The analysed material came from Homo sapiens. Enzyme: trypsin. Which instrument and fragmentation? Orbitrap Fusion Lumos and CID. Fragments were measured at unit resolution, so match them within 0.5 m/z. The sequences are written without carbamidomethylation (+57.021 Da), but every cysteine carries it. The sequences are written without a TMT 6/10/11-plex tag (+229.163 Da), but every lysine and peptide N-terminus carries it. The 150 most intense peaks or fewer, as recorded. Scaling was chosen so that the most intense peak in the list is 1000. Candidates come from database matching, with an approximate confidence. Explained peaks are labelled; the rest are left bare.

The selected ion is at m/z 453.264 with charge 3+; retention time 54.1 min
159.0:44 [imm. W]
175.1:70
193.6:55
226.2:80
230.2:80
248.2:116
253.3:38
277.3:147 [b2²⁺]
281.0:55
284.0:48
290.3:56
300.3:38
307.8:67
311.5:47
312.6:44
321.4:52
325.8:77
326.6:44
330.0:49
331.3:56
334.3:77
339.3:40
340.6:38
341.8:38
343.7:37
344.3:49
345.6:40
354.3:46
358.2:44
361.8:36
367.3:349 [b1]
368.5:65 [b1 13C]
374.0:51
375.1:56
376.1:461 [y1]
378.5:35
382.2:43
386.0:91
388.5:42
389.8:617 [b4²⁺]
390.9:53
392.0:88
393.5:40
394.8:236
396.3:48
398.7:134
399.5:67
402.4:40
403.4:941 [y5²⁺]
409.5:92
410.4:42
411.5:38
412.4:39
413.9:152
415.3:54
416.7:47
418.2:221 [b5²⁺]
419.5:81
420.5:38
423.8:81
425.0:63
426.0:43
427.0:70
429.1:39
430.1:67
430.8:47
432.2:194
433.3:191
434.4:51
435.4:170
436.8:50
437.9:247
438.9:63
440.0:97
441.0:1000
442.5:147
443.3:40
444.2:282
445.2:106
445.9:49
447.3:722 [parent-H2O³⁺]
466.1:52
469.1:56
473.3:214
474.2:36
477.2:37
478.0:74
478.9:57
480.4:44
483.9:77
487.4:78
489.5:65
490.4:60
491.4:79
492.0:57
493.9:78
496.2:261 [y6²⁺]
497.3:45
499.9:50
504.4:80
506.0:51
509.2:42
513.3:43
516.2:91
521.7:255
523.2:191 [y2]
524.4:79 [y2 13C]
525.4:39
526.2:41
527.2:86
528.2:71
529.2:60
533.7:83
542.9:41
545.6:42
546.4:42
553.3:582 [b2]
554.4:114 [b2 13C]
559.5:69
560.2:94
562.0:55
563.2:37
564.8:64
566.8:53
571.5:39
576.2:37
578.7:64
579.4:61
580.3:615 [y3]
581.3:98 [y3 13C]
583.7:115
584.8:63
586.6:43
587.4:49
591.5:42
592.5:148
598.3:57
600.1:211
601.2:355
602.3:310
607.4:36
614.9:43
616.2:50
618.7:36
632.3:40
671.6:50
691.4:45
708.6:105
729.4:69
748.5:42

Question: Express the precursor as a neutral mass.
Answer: 1356.770 Da, found by subtracting 1.00728 from the m/z and multiplying the difference by 3.

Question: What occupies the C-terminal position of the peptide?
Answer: Lysine (K)

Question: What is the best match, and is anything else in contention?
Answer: HWPQGFK (confident, 98%)

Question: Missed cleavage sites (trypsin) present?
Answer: Missed sites: 0.

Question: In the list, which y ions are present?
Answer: y1, y2, y3, y5 and y6.

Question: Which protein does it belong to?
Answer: Aldo-keto reductase family 1 member B10 (AKR1B10, O60218), residues 111 to 117 (shared; other genes: 1).